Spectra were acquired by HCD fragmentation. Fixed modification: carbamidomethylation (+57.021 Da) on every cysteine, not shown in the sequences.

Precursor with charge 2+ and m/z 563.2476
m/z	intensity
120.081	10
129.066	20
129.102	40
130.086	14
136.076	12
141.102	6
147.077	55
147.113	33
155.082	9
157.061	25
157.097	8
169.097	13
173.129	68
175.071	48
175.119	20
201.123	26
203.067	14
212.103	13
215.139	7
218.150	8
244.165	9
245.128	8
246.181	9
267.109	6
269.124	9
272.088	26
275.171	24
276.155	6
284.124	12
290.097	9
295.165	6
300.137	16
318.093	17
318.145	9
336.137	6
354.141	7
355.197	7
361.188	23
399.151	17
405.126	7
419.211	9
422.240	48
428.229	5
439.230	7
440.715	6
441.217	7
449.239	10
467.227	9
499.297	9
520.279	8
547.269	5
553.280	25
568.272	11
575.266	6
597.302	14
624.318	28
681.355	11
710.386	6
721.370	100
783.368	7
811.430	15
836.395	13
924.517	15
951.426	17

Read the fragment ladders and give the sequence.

Precursor at m/z 563.2476 and 2+, hence neutral mass 1124.481 Da.

y ions: C-terminus first, starting mass water plus a proton (19.018):
y1 147.113: +128.095 = K
y2 218.150: +71.037 = A
y3 275.171: +57.021 = G
y4 422.240: +147.069 = F
y5 553.280: +131.040 = M
y6 624.318: +71.038 = A
y7 721.370: +97.052 = P
y8 836.395: +115.025 = D
y9 951.426: +115.031 = D
From the last y ion to the whole peptide (MH+): 174.06 = a gap consistent with S + S

b series, N-terminal residue first, counted from a proton (1.007):
b2 175.071: +174.064 = a gap consistent with S + S
b3 290.097: +115.026 = D
b4 405.126: +115.029 = D

Combined: <gap 174.064>DDPAMFGAK. These steps give only the mass of each gap.

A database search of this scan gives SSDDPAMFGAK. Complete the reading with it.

SS weighs 174.064, for the gap of 174.064.
Whole peptide: calculated 1124.481 Da, measured 1124.481.

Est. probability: 0.99
Assigned peaks: 147.113 is y1 | 218.150 is y2 | 275.171 is y3 | 422.240 is y4 | 553.280 is y5 | 624.318 is y6 | 721.370 is y7 | 361.188 is y7++ | 836.395 is y8 | 951.426 is y9 | 175.071 is b2 | 290.097 is b3 | 405.126 is b4 | 129.102 is y1-H2O | 130.086 is y1-NH3 | 201.123 is y2-NH3 | 157.061 is b2-H2O | 272.088 is b3-H2O | 147.077 is a2 | 129.066 is int GA | 141.102 is int PA-CO | 169.097 is int PA | 203.067 is int SD | 284.124 is int DPA | 300.137 is int PAM | 318.093 is int SDD | 336.137 is int MFG | 399.151 is int DDPA | 575.266 is int PAMFGA | 120.081 is imm(F)